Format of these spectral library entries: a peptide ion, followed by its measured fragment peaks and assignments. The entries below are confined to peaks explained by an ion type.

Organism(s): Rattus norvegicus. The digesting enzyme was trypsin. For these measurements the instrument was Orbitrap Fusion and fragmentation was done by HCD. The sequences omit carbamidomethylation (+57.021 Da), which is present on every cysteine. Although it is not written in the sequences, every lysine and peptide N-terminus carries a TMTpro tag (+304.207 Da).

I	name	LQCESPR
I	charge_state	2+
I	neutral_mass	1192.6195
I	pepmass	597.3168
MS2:
(157.109, 6.6) y1-18
(158.092, 34.5) y1-17
(175.119, 80.3) y1
(254.161, 5.1) y2-18
(255.145, 73.6) y2-17
(272.172, 57.9) y2
(305.215, 24.5) whole tag
(341.193, 8.9) y3-18
(342.177, 18.6) y3-17
(359.102, 6.3) CES-18 internal
(359.204, 100.0) y3
(377.113, 9.8) CES internal
(390.303, 25.8) a1
(400.129, 5.6) QCE-18 internal
(418.139, 11.4) QCE internal
(418.298, 68.3) b1
(470.236, 4.5) y4-18
(488.247, 10.5) y4
(505.170, 8.7) QCES internal
(518.362, 5.4) a2
(546.357, 52.1) b2
(631.250, 6.0) y5-17
(648.277, 15.4) y5
(678.393, 10.4) a3
(706.389, 20.5) b3
(758.323, 4.8) y6-18
(759.306, 8.1) y6-17
(776.336, 15.4) y6
(807.437, 12.8) a4
(835.431, 25.3) b4
(894.467, 6.7) a5
(904.451, 3.9) b5-18
(922.463, 12.6) b5
Est. probability: 99%

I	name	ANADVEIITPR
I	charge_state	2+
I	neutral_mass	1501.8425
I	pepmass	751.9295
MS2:
(157.108, 2.3) y1-18
(158.092, 10.3) y1-17
(175.119, 19.2) y1
(186.087, 4.5) NA internal
(215.139, 4.8) IT internal
(229.118, 7.8) VE internal
(254.161, 3.9) y2-18
(255.145, 38.6) y2-17
(272.172, 38.0) y2
(301.114, 3.1) NAD internal
(305.214, 18.1) whole tag
(342.202, 5.0) VEI internal
(344.145, 3.5) DVE internal
(348.257, 17.5) a1
(355.209, 3.3) y3-18
(356.193, 9.4) y3-17
(373.219, 11.3) y3
(376.251, 26.6) b1
(400.183, 3.1) NADV internal
(486.304, 6.7) y4
(490.294, 16.1) b2
(533.338, 3.6) a3
(561.331, 11.0) b3
(599.388, 58.0) y5
(676.359, 65.1) b4
(728.429, 6.5) y6
(743.418, 2.2) precursor-17(2+)
(743.917, 3.2) precursor-17(2+) M+1
(775.426, 18.3) b5
(809.488, 3.5) y7-18
(827.499, 100.0) y7
(876.473, 2.5) a6
(887.443, 2.8) b6-17
(904.469, 59.1) b6
(925.496, 3.8) y8-17
(942.526, 7.6) y8
(1013.564, 6.9) y9
(1017.554, 17.0) b7
(1110.580, 6.0) y10-17
(1127.606, 11.5) y10
(1130.637, 3.1) b8
Est. probability: 99%